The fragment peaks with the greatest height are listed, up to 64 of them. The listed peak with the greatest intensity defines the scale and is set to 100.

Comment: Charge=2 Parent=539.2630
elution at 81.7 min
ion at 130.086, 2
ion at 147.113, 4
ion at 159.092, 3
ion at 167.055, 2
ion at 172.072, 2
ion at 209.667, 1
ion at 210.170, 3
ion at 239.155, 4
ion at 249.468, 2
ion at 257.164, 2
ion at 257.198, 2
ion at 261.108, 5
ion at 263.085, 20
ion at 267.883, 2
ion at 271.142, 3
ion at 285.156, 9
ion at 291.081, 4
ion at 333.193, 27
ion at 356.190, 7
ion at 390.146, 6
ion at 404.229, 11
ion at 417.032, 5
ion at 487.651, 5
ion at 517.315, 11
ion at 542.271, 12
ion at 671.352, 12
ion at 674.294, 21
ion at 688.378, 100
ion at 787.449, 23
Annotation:
147.113	y1 +K
333.193	y2 +W
404.229	y3 +A
517.315	y4 +L
688.378	y6 +GN
787.449	y7 +V
291.081	b2 +C[Pyro-carbamidomethyl]F
390.146	b3 +V
674.294	b6 +GNL
130.086	y1-NH3
671.352	y6-NH3
263.085	a2
172.072	internal-GN
271.142	internal-VGN
285.156	internal-GNL
356.190	internal-GNLA
159.092	W immonium
Hits:
#1 C[Pyro-carbamidomethyl]FVGNLAWK (75%)
#2 something unlisted (25%)

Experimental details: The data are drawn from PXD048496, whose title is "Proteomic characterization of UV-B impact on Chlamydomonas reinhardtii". The sample derives from Chlamydomonas reinhardtii. The sample: material: cells, membrane-enriched pellet; treatment: control (UV-B blocked); time: 16 h; medium: High Salt Medium. enzyme=trypsin. Instrument used: Q Exactive HF.